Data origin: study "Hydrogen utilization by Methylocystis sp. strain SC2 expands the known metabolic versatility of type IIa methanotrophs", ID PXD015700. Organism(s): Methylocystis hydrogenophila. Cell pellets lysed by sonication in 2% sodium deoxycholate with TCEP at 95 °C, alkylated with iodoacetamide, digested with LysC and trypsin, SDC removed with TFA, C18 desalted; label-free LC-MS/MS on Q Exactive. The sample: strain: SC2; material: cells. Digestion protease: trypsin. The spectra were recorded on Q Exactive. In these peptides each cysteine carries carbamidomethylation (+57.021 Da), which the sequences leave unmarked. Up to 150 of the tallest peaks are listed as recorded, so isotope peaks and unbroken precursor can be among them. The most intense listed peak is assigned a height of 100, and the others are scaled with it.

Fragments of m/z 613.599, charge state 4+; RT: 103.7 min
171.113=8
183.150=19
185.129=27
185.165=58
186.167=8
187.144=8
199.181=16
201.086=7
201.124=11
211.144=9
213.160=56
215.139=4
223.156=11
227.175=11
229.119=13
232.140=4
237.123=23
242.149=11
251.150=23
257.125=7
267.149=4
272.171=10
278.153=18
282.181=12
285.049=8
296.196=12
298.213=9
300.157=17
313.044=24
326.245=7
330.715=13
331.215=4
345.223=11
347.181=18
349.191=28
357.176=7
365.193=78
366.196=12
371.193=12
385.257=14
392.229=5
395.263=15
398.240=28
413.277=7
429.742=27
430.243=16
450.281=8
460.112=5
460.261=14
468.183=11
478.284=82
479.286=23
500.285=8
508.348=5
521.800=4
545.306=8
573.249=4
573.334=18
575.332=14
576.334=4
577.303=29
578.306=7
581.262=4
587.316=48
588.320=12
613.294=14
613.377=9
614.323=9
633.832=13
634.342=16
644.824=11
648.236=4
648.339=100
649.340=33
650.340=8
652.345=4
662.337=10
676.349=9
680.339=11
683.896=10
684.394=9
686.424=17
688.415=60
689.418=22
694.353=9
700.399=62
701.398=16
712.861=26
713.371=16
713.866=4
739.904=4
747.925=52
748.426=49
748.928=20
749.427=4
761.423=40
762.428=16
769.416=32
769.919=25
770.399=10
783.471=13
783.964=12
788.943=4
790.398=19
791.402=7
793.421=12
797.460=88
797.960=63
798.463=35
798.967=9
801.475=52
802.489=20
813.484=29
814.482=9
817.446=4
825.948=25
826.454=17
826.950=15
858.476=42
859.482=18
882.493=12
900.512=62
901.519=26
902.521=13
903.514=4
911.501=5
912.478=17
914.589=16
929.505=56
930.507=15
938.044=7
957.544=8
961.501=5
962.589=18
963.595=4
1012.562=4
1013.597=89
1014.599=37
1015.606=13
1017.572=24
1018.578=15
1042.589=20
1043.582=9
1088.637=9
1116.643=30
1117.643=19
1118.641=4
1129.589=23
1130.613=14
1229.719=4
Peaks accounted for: 278.153 -> y2 +MK | 349.191 -> y3 +A | 577.303 -> y5 +VE | 648.339 -> y6 +A | 761.423 -> y7 +L | 858.476 -> y8 +P | 429.742 -> y8(2+) | 957.544 -> y9 +V | 1129.589 -> y11 +GD | 633.832 -> y12(2+) +H | 662.337 -> y13(2+) +G | 712.861 -> y14(2+) +T | 769.416 -> y15(2+) +I | 825.948 -> y16(2+) +I | 882.493 -> y17(2+) +I | 365.193 -> b3 +NLH | 478.284 -> b4 +L | 575.332 -> b5 +P | 688.415 -> b6 +I | 914.589 -> b8 +II | 747.925 -> b14(2+) | 797.460 -> b15(2+) +V | 938.044 -> b18(2+) +PLA | 817.446 -> y16-NH3(2+) | 347.181 -> b3-H2O | 460.261 -> b4-H2O | 788.943 -> b15-NH3(2+) | 450.281 -> a4 | 282.181 -> internal PLA | 300.157 -> internal AVE | 371.193 -> internal AVEA | 366.196 -> b3 M+1 | 430.243 -> y8(2+) M+1 | 479.286 -> b4 M+1 | 576.334 -> b5 M+1 | 578.306 -> y5 M+1 | 649.340 -> y6 M+1 | 650.340 -> y6 M+2 | 689.418 -> b6 M+1 | 748.426 -> b14(2+) M+1 | 748.928 -> b14(2+) M+2 | 749.427 -> b14(2+) M+3 | 762.428 -> y7 M+1 | 769.919 -> y15(2+) M+1 | 797.960 -> b15(2+) M+1 | 798.463 -> b15(2+) M+2 | 798.967 -> b15(2+) M+3 | 826.454 -> y16(2+) M+1 | 826.950 -> y16(2+) M+2 | 859.482 -> y8 M+1
Assignment: NLHLPIIIITGHGDVPLAVEAMK
Confidence in the match: confident
Lower-ranked matches: none in contention
Mods: none
Formula: C112H187N29O30S
Monoisotopic mass: 2450.3719 Da
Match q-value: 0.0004
Source protein: Response regulator transcription factor (F7D13_07285, A0ABX6EIQ1)
Position in protein: 73-95
Order not fixed by the main ion series: N1-H3, G13-D14, V19-E20, M22-K23